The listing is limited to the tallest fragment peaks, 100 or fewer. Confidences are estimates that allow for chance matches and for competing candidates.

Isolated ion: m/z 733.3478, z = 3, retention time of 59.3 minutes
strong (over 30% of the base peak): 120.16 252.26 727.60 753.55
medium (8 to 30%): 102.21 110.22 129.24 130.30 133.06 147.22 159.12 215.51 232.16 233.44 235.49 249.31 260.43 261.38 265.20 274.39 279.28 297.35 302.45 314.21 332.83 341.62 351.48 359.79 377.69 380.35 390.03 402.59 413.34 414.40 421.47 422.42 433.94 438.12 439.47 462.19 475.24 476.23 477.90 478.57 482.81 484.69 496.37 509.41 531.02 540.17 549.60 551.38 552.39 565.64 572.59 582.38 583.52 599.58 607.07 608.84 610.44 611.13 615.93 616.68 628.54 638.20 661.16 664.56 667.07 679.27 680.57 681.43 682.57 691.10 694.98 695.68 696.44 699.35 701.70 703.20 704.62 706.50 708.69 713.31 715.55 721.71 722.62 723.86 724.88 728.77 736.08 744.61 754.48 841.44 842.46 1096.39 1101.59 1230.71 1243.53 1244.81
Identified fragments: 147.22 y1 +K; 260.43 y2 +L; 496.37 y4 +HV; 610.44 y5 +N; 681.43 y6 +A; 841.44 y7 +C(cam); 1101.59 y9 +FL; 551.38 y9++; 1230.71 y10 +E; 615.93 y10++; 252.26 b2 +NH; 380.35 b3 +Q; 509.41 b4 +E; 638.20 b5 +E; 753.55 b6 +D; 433.94 b7++ +L; 1243.53 b10 +TEF; 129.24 y1-H2O; 110.22 imm(H); 120.16 imm(F); 682.57 y6 isotope; 754.48 b6 isotope; 842.46 y7 isotope
Peptide call: NHQEEDLTEFLC(cam)ANHVLK isolated at M+1 (confidence 90%)
Share of listed intensity explained: 30% | Cleavages seen: 15 of 17 | From protein: Protein canopy homolog 3 (Cnpy3, Q9DAU1) | Organism: Mus musculus | Order not shown by the fragments: N1-H2, H15-V16

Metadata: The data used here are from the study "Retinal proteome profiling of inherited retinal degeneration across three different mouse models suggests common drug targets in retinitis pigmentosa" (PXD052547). Derived from Mus musculus. Recorded for this sample: material: retina; genotype: RhoP23H/WT heterozygous; health: retinitis pigmentosa model (autosomal dominant). Peptides were generated by digestion with trypsin. How were the spectra acquired? On Orbitrap Fusion Lumos, using HCD. Fragment tolerance: 0.5 m/z.